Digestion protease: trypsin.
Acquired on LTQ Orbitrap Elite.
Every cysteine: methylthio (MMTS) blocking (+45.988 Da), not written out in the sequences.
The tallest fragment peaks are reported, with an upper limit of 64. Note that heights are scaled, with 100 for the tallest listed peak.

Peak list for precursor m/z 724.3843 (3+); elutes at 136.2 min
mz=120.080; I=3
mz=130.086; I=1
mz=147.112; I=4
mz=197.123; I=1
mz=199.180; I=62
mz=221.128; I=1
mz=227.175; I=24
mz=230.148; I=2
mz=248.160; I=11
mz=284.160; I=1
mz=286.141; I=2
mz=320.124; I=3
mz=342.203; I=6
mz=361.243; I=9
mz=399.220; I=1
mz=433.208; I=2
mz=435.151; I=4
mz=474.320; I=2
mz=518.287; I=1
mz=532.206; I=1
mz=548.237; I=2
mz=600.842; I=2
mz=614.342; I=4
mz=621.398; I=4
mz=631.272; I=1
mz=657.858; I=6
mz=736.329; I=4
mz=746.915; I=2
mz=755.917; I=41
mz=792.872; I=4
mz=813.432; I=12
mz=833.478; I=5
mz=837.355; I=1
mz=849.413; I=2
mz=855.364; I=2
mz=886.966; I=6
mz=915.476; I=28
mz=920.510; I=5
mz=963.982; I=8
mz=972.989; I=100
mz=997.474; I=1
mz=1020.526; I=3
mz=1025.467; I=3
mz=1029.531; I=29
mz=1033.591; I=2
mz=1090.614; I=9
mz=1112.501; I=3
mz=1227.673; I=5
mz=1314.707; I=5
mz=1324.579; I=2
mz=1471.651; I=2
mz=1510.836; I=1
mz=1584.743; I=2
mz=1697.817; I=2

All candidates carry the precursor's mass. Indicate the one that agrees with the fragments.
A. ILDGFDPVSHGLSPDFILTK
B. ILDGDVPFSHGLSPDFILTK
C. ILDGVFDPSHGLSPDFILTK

ILDGFDPVSHGLSPDFILTK, listed as A. Matching b and y ions: 24 for A, 22 for B and 22 for C.

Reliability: 99%
Peak annotations:
- y18^2, 972.989
- a2, 199.180
- y14^2, 755.917
- y19^2, 1029.531
- y17^2, 915.476
- b2, 227.175
- y15^2, 813.432
- y2, 248.160
- y10, 1090.614
- y3, 361.243
- y18-18^2, 963.982
- y16^2, 886.966
- y12^2, 657.858
- b3, 342.203
- y7, 833.478
- y8, 920.510
- y12, 1314.707
- y11, 1227.673
- y5, 621.398
- DGFD internal, 435.151
- y11^2, 614.342
- y1, 147.112
- Imm-F, 120.080
- y19-18^2, 1020.526
- DGF internal, 320.124
- y14-18^2, 746.915
- b16^2, 849.413
- b16, 1697.817
- LDG internal, 286.141
- y9, 1033.591
- LDGF internal, 433.208
- y2-18, 230.148
- y14, 1510.836
- PVS internal, 284.160
- b4, 399.220
- y1-17, 130.086